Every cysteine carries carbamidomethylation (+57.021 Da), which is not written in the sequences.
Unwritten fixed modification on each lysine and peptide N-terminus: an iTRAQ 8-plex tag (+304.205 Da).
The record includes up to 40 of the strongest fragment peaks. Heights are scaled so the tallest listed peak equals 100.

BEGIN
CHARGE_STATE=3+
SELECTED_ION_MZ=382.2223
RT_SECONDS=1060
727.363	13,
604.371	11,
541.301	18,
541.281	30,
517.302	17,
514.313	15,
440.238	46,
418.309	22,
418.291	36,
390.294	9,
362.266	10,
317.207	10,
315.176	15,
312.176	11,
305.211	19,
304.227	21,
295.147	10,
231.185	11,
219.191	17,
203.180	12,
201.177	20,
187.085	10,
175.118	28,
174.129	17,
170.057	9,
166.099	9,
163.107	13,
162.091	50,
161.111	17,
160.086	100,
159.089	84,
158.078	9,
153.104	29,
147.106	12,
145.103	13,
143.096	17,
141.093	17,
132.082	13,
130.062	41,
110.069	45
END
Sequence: LWTGAHR
Certainty: high
Modified residues: only the fixed ones; Formula: C45[13C]7H81N16[15N]O12; Precursor mass error: -0.4 ppm; Explained intensity: 38%; Bond coverage: 5 of 6; Protein: Lipase maturation factor 2 (Lmf2, Q8C3X8); Protein positions: 431-437; Protein's organism: Mus musculus
Fragment annotation: 175.118 (y1); 312.176 (y2); 440.238 (y4); 541.281 (y5); 727.363 (y6); 418.291 (b1); 604.371 (b2); 295.147 (y2-17); 390.294 (a1); 110.069 (immonium H); 159.089 (immonium W); 305.211 (tag ion)

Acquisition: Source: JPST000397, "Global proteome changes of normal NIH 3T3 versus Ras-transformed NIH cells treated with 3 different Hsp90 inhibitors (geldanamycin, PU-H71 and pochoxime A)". Organism(s): Mus musculus. Sample conditions: material: cultured fibroblast cells; time: 24 h treatment; medium: DMEM with 10% fetal bovine serum; mixed in run: normal NIH-3T3 and Ras-transformed NIH-3T3 cells treated with vehicle (DMSO), geldanamycin, PU-H71 or pochoxime A. Digest: trypsin. Measurements were performed with TripleTOF 5600 as the instrument.